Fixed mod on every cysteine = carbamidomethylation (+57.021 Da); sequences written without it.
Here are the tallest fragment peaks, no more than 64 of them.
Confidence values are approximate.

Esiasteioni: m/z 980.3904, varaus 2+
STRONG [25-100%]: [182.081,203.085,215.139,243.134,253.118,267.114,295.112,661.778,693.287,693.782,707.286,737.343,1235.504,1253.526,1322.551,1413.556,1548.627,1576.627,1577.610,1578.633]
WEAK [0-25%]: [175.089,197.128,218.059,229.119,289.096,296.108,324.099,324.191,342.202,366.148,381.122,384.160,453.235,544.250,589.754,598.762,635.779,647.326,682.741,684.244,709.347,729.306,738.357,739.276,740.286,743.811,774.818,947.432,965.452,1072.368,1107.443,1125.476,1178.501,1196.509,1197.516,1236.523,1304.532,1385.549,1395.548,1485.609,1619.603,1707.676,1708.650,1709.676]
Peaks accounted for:
- 182.081: y1 +Y
- 253.118: y2 +A
- 384.160: y3 +M
- 243.134: b2 +EL
- 342.202: b3 +V
- 737.343: b6 +EEH
- 965.452: b8 +PM
- 1125.476: b9 +C
- 1196.509: b10 +A
- 598.762: b10^2
- 1253.526: b11 +G
- 1413.556: b12 +C
- 707.286: b12^2
- 1576.627: b13 +Y
- 1707.676: b14 +M
- 366.148: y3-H2O
- 324.191: b3-H2O
- 453.235: b4-H2O
- 947.432: b8-H2O
- 1107.443: b9-H2O
- 1178.501: b10-H2O
- 589.754: b10-H2O^2
- 1235.504: b11-H2O
- 1395.548: b12-H2O
- 215.139: a2
- 1548.627: a13
- 175.089: int. MA-CO
- 203.085: int. MA
- 218.059: int. GC
- 229.119: int. VE
- 267.114: int. YM-CO
- 289.096: int. CAG
- 295.112: int. YM
- 296.108: int. CY-CO
- 324.099: int. CY
- 381.122: int. GCY
- 1197.516: b10 M+1
Likeliest peptide: ELVEEHPMCAGCYMAY (almost certain)
Modified residues: only the fixed ones | Formula: C83H122N20O27S4 | Calculated monoisotopic mass: 1958.7671 Da | Error: -0.4 ppm | Matched intensity: 65% | Cleavages seen: 11 of 15 | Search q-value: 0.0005 | Protein match: Ferredoxin oxidoreductase beta subunit (forB2, O67230) | Residues: 43-58 | Species: Aquifex aeolicus | Termini: one end was not made by the enzyme | Residues the ladder does not order: E1-L2, E4-H6, P7-M8

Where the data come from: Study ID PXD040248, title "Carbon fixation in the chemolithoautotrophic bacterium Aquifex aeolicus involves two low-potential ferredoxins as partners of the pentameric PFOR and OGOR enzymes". organism=Aquifex aeolicus. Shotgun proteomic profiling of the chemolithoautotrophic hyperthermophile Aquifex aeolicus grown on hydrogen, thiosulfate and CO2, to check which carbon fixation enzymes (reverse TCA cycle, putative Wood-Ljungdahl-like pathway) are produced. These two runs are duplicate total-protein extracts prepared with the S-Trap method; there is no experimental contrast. The sample: strain: VF5; material: cells; medium: SME mineral medium with thiosulfate under H2/CO2; time: late exponential phase; extract: total protein extract (5% SDS), S-Trap digestion. The protein sample was treated with trypsin for digestion. Acquisition: HCD on Q Exactive.